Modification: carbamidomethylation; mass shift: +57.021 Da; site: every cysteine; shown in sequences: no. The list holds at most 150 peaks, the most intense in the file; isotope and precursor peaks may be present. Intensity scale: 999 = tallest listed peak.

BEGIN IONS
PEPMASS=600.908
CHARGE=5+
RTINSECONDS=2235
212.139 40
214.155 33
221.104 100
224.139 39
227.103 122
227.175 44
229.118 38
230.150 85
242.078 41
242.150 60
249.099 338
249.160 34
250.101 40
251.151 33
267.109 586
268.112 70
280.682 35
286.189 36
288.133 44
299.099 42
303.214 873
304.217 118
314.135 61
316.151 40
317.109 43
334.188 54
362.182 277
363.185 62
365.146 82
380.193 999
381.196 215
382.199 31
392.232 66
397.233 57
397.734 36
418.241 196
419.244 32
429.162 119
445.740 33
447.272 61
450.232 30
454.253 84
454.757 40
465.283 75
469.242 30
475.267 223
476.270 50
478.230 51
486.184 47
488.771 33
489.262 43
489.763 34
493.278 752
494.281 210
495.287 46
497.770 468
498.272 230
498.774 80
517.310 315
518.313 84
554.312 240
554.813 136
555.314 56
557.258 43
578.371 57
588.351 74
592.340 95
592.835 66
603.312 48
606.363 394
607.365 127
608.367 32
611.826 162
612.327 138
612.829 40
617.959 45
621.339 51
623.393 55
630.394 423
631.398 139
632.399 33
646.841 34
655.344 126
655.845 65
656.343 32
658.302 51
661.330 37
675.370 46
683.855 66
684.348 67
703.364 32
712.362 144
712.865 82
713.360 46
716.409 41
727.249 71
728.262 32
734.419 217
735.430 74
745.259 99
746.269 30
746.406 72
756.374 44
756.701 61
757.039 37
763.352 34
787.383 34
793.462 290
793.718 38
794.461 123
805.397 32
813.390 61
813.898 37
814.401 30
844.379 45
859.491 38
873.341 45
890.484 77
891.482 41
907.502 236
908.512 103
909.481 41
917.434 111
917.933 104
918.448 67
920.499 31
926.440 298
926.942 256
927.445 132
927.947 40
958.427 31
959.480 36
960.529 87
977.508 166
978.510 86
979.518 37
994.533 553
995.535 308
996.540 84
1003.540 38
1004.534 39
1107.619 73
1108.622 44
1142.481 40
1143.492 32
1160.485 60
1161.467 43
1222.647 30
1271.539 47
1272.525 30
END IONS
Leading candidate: EHIIIQWTKPESDGGSDISNYLVDKR
ID confidence: confident
Other contenders: none close
Mods: none
Formula: C132H206N36O44
Bonds covered: 20 of 25
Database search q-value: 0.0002
Order taken from the database: E1-H2, T8-K9, P10-E11, S12-D13, K25-R26
Interpreted peaks:
212.139: int. TK-H2O
214.155: int. IQ-CO
227.103: int. PE
227.175: int. II
229.118: int. DI
230.150: int. TK
242.150: int. IQ
249.099: b2-H2O
250.101: b2-H2O iso1
251.151: int. HI
267.109: b2
268.112: b2 iso1
286.189: y2-NH3
288.133: int. WT
303.214: y2
304.217: y2 iso1
314.135: int. PES
316.151: int. SDI
317.109: int. SDGG
362.182: b3-H2O
363.185: b3-H2O iso1
365.146: int. SNY
380.193: b3
381.196: b3 iso1
382.199: b3 iso2
397.233: y6^2+
397.734: y6^2+ iso1
418.241: y3
419.244: y3 iso1
429.162: int. PESD
445.740: y7-NH3^2+
454.253: y7^2+
454.757: y7^2+ iso1
465.283: a4
475.267: b4-H2O
476.270: b4-H2O iso1
478.230: int. ISNY
486.184: int. PESDG
489.262: y8-NH3^2+
489.763: y8-NH3^2+ iso1
493.278: b4
494.281: b4 iso1
495.287: b4 iso2
497.770: y8^2+
498.272: y8^2+ iso1
498.774: y8^2+ iso2
517.310: y4
518.313: y4 iso1
554.312: y9^2+
554.813: y9^2+ iso1
555.314: y9^2+ iso2
578.371: a5
588.351: b5-H2O
603.312: y10-NH3^2+
606.363: b5
607.365: b5 iso1
608.367: b5 iso2
611.826: y10^2+
612.327: y10^2+ iso1
612.829: y10^2+ iso2
617.959: y17^3+
630.394: y5
631.398: y5 iso1
632.399: y5 iso2
655.344: y11^2+
655.845: y11^2+ iso1
656.343: y11^2+ iso2
683.855: y12^2+
703.364: y13-H2O^2+
712.362: y13^2+
712.865: y13^2+ iso1
713.360: y13^2+ iso2
716.409: b6-H2O
734.419: b6
756.374: y20^3+
793.462: y6
794.461: y6 iso1
813.390: y15^2+
813.898: y15^2+ iso1
814.401: y15^2+ iso2
907.502: y7
908.512: y7 iso1
917.434: y17-H2O^2+
917.933: y17-H2O^2+ iso1
920.499: b7
926.440: y17^2+
926.942: y17^2+ iso1
927.445: y17^2+ iso2
927.947: y17^2+ iso3
977.508: y8-NH3
978.510: y8-NH3 iso1
979.518: y8-NH3 iso2
994.533: y8
995.535: y8 iso1
996.540: y8 iso2
1003.540: b8-H2O
1107.619: y9
1108.622: y9 iso1
1222.647: y10

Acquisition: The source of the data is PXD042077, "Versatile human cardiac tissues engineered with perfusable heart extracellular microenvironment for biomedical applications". Taxon: Sus scrofa domesticus. Sample details: material: decellularized heart extracellular matrix hydrogel. The sample was digested using trypsin. Fragment spectra were generated by HCD and measured on Q Exactive HF.